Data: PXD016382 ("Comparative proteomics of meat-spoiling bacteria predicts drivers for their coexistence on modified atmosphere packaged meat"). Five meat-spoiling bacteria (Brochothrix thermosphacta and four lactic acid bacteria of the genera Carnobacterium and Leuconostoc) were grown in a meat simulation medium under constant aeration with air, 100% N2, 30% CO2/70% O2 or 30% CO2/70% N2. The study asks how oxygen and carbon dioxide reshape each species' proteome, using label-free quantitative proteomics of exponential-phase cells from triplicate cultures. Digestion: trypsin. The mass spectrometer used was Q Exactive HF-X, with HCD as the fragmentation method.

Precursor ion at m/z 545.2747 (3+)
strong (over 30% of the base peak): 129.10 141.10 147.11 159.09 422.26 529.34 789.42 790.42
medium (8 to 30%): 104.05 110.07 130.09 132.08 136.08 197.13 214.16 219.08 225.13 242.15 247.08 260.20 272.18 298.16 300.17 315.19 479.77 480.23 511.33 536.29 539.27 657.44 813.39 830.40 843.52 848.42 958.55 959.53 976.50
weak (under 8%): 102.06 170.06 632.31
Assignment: QLELEAHPEGGYYK (good, 90%)
Explained intensity: 19%
Bonds covered: 4 of 13
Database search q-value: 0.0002
Protein: Cupin domain-containing protein (RAK27_03940, A0AAW9JYM2)
Order taken from the database: Q1-L2, L4-H7, P8-Y13
Marked peaks: 147.11 [y1]; 813.39 [y7]; 130.09 [y1-NH3]; 539.27 [parent-H2O+++]; 110.07 [imm(H)]; 136.08 [imm(Y)]; 242.15 [b2]; 225.13 [b2-NH3]; 214.16 [a2]; 632.31 [y11++]